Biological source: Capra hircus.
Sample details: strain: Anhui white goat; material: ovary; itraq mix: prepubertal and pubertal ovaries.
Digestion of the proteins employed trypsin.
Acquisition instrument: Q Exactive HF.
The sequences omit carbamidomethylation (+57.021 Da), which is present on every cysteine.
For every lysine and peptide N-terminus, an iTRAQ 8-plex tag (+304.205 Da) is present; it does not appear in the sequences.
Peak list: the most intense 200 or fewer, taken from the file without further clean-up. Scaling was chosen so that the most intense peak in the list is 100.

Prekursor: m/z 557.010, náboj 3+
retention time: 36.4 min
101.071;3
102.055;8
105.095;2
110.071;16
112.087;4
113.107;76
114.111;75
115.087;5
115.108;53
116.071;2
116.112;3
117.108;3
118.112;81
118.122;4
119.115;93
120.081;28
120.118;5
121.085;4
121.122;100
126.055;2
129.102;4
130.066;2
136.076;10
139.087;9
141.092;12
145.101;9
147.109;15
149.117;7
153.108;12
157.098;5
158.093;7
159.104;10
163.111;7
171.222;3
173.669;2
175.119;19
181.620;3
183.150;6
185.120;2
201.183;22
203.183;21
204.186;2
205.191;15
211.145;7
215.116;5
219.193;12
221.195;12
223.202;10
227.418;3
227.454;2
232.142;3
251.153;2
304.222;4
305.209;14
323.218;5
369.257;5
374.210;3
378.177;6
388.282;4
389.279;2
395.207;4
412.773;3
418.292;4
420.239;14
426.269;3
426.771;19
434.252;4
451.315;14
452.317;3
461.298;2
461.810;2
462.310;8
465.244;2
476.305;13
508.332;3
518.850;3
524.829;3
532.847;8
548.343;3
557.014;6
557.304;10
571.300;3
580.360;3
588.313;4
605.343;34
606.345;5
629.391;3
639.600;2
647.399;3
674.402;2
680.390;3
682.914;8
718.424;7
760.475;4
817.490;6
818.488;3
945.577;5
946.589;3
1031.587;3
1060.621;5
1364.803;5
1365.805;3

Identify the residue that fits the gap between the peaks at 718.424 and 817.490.
Observed difference: 99.066. Matching residue: valine (V). Residue mass: 99.068.

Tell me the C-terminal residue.
R, that is, arginine.

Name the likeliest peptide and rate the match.
DKVIPLYGR
Match confidence: secure

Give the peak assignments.
  112.087 imm R-NH3
  113.107 reporter
  114.111 reporter
  115.108 reporter
  116.112 reporter
  117.108 reporter
  118.112 reporter
  118.122 reporter
  119.115 reporter
  120.118 reporter
  121.122 reporter
  136.076 imm Y
  158.093 y1-NH3
  175.119 y1
  215.116 y2-NH3
  232.142 y2
  378.177 y3-NH3
  395.207 y3
  420.239 b1
  426.771 b2++
  476.305 b3++
  532.847 b4++
  557.014 p+++
  588.313 y5-NH3
  605.343 y5
  606.345 y5 isotope
  718.424 y6
  817.490 y7
  818.488 y7 isotope

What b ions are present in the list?
b1, b2, b3 and b4.

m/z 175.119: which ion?
At m/z 175.119 the ion is y1, which denotes the last residue (R), charge 1+.